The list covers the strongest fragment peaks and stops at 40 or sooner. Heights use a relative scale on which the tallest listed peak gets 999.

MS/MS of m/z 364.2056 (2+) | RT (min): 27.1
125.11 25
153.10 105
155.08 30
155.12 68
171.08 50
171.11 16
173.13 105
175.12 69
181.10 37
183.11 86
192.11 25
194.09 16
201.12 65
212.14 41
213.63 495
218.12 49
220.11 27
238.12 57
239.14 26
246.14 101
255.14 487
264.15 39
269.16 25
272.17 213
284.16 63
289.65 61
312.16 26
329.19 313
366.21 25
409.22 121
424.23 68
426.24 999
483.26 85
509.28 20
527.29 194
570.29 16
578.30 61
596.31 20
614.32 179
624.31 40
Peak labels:
175.12	y1 +R
272.17	y2 +P
329.19	y3 +G
426.24	y4 +P
213.63	y4²⁺
527.29	y5 +T
264.15	y5²⁺
614.32	y6 +S
201.12	b2 +LS
255.14	y2-NH3
312.16	y3-NH3
409.22	y4-NH3
509.28	y5-H2O
596.31	y6-H2O
183.11	b2-H2O
284.16	b3-H2O
173.13	a2
155.08	int. PG
Peptide: LSTPGPR
Match probability: 99%
Calculated mass: 726.4024 Da | Precursor error: -8.0 ppm | Cleavages seen: 6 of 6 | Observed mass: 726.397 Da

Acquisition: The biological material was derived from Homo sapiens. Digestion: trypsin. The data were collected using HCD fragmentation.